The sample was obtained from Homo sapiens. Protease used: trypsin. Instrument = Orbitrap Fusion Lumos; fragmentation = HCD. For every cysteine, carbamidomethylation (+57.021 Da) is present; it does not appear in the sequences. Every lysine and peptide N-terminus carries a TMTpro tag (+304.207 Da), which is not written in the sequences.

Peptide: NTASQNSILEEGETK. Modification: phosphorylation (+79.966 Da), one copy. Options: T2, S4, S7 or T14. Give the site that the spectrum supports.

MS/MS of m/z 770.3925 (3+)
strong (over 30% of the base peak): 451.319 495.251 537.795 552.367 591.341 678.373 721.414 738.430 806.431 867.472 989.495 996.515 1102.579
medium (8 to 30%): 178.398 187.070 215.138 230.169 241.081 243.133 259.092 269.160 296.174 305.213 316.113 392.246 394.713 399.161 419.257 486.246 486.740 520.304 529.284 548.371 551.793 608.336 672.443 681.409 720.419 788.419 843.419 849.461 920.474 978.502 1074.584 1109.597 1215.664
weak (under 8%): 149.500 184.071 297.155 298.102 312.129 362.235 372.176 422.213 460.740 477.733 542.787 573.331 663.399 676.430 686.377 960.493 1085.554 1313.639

The ions b4 at 678.373, b5 at 806.431 and b6 at 920.474 fit S7 and not S4. It is S7, and not T2, that fits b3 at 591.341, b4 at 678.373 and b5 at 806.431. What is seen for y2 at 552.367, y4 at 738.430 and y5 at 867.472 fits S7 and does not fit T14. S7 carries the modification: NTASQNS(ph)ILEEGETK.

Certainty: 99%
Interpreted peaks: 989.495 b7-H3PO4, 738.430 y4, 552.367 y2, 451.319 y1, 591.341 b3, 1102.579 b8-H3PO4, 867.472 y5, 996.515 y6, 806.431 b5, 678.373 b4, 920.474 b6, 243.133 internal-LE, 520.304 b2, 681.409 y3, 849.461 y5-H2O, 1109.597 y7, 978.502 y6-H2O, 419.257 b1, 305.213 whole tag, 720.419 y4-H2O, 215.138 internal-LE-CO, 187.070 internal-EG, 788.419 b5-H2O, 241.081 internal-EE-H2O, 1215.664 b9-H3PO4, 316.113 internal-EEG, 259.092 internal-EE, 663.399 y3-H2O, 1313.639 b9, 298.102 internal-EEG-H2O, 573.331 b3-H2O, 372.176 internal-LEE